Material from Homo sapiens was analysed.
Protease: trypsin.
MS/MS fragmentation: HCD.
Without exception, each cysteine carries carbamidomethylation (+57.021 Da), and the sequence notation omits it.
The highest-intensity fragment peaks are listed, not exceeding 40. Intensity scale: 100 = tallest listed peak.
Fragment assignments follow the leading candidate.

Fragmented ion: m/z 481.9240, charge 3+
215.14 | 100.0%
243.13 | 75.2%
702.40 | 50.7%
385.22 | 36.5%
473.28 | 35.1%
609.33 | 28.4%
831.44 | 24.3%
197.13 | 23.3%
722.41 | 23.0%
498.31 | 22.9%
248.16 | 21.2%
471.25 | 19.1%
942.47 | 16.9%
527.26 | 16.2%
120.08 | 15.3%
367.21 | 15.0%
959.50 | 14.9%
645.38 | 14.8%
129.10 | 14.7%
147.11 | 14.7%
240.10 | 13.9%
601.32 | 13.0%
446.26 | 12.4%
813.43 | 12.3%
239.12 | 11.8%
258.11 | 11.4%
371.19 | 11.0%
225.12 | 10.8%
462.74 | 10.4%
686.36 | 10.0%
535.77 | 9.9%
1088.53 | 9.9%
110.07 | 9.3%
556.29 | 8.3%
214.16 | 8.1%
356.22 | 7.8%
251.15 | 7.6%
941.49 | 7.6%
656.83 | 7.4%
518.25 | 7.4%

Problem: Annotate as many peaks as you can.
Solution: a2 = 215.14, b2 = 243.13, y6 = 702.40, y3 = 385.22, y7 = 831.44, y4 = 498.31, y2 = 248.16, y8-H2O++ = 471.25, y8-NH3 = 942.47, immonium F = 120.08, y3-H2O = 367.21, y8 = 959.50, y5 = 645.38, y1-H2O = 129.10, y1 = 147.11, int(EQ-H2O) = 240.10, y10++ = 601.32, y7-H2O = 813.43, int(HT) = 239.12, int(EQ) = 258.11, int(LEQ) = 371.19, b2-H2O = 225.12, y9-H2O++ = 535.77, immonium H = 110.07, b3 = 356.22, int(IH) = 251.15, y8-H2O = 941.49, y11-H2O++ = 656.83

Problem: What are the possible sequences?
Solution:
1. LELEQQ[Deamidated]GFIHTK (probable, 95%)

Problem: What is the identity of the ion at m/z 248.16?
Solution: Identity of m/z 248.16: y2 - the last 2 residues (TK), charge 1+.

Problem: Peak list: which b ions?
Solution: b2 and b3.

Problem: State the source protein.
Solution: Tetraspanin-17 (TSPAN17, Q96FV3), residues 210 to 221.